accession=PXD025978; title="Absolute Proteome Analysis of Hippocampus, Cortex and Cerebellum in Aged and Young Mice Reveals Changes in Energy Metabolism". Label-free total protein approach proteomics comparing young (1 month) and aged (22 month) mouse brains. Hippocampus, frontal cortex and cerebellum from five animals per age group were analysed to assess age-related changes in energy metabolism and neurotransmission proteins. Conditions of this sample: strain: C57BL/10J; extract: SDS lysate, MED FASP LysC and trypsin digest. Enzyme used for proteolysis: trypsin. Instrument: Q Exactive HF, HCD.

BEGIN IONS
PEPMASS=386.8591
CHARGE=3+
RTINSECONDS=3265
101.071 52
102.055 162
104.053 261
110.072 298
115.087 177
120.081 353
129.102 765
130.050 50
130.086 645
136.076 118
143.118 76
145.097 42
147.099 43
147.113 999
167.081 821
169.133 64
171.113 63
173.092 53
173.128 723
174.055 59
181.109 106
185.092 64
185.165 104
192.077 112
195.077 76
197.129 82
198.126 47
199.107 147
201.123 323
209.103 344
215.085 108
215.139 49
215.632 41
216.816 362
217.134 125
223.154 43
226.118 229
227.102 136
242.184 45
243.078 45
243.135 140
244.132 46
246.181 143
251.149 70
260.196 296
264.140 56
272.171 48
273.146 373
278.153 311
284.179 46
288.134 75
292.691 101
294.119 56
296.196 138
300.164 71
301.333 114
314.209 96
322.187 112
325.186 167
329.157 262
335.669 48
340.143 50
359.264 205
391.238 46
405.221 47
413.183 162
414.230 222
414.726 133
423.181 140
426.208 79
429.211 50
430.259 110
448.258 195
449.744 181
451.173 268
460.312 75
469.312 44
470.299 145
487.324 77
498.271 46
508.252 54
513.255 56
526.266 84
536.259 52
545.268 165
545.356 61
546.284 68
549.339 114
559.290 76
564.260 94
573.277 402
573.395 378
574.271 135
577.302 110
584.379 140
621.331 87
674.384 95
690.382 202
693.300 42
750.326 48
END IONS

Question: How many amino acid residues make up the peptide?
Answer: 10 residues long.

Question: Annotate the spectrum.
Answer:
147.113 y1
129.102 y1-H2O
130.086 y1-NH3
278.153 y2
110.072 immonium H
451.173 b4-H2O
104.053 immonium M
414.230 y7 2+
690.382 y6
448.258 y4
449.744 y8 2+
102.055 a1
322.187 int(AHL)
577.302 y5
564.260 b5-H2O
559.290 y5-H2O
300.164 y8 3+
340.143 int(MAH)
750.326 b7-H2O
405.221 y7-H2O 2+
391.238 y3
243.078 b2-H2O
693.300 b6-H2O

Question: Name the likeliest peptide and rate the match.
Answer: EMAHLEGLMK, 99%